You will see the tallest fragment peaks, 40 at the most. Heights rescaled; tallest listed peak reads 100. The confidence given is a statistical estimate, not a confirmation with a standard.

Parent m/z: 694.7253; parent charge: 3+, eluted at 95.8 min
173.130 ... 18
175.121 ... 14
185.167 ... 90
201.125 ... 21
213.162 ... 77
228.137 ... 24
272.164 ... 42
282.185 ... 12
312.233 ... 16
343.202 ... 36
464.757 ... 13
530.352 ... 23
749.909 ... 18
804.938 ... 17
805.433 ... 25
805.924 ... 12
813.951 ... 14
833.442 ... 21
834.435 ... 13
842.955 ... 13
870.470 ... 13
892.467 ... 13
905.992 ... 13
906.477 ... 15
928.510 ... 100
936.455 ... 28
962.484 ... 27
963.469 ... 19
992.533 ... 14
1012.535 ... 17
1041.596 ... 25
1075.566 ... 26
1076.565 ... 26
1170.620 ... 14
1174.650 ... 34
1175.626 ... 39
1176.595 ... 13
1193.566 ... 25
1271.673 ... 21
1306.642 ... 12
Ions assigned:
175.121	y_1
228.137	int. GGL
272.164	b_3
343.202	b_4
464.757	y_8++
530.352	y_5
749.909	y_14++
804.938	y_15-H2O++
805.433	y_15-NH3++
813.951	y_15++
870.470	y_16++
905.992	y_17++
928.510	y_8
1041.596	y_9
1170.620	y_10
1271.673	y_11
Assignment: SAIAIQGGLTELPWDGGLKR (probable)
Elemental formula: C93H152N26O28
Precursor mass error: +13.0 ppm
Share of listed intensity explained: 41%
Bonds covered: 10 of 19
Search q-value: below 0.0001
Protein match: Glycerol-3-phosphate acyltransferase 3 (GPAT3, Q53EU6)
Position in protein: 389-408
Taxon: Homo sapiens
Residues whose order the peaks leave open: S1-I3, G7-L9, P13-D15, G16-K19

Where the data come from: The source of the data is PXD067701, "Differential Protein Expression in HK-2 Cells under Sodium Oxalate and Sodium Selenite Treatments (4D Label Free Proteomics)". Species of origin: Homo sapiens. The protease used was trypsin. Instrument: Q Exactive (fragmentation by HCD).